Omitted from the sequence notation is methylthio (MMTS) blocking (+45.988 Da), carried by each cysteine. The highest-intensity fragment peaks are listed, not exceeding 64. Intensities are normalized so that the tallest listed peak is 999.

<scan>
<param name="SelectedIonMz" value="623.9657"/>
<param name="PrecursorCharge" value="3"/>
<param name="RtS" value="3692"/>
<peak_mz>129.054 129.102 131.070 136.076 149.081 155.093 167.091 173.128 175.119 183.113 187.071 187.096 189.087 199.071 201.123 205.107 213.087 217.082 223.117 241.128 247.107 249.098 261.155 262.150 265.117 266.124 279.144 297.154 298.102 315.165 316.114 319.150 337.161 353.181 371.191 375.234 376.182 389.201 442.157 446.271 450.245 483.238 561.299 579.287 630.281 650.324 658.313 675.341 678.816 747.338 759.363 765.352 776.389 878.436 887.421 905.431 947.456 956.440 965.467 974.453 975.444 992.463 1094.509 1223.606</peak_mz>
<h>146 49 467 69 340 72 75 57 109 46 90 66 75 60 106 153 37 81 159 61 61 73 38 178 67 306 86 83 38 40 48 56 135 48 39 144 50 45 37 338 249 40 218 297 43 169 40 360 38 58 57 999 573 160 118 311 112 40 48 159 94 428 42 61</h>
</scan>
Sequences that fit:
- HQAIEADLSETNDALSR (99%)
Mods: none; Formula: C76H124N24O31; Theoretical neutral mass: 1868.8864 Da; Mass error: -6.0 ppm; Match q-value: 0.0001; Neutral mass: 1868.875 Da
Fragment assignments:
765.352  b7
776.389  y7
992.463  y9
675.341  y6
446.271  y4
905.431  y8
266.124  b2
579.287  b5
450.245  b4
561.299  y5
262.150  y2
650.324  b6
878.436  b8
974.453  y9-H2O
375.234  y3
337.161  b3
887.421  y8-H2O
947.456  b9-H2O
175.119  y1
201.123  int(LS)
975.444  y9-NH3
187.071  int(AD)
217.082  int(SE)
189.087  int(SE-CO)
249.098  b2-NH3
199.071  int(SE-H2O)
747.338  b7-H2O
173.128  int(LS-CO)
759.363  y7-NH3
319.150  b3-H2O
965.467  b9
316.114  int(EAD)
183.113  int(LS-H2O)
1094.509  b10
658.313  y6-NH3
483.238  b9++
298.102  int(EAD-H2O)

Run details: Sample: Marchantia polymorpha. Digested with trypsin. The peptide ions were fragmented by HCD; the mass spectrometer was Orbitrap Exploris 480.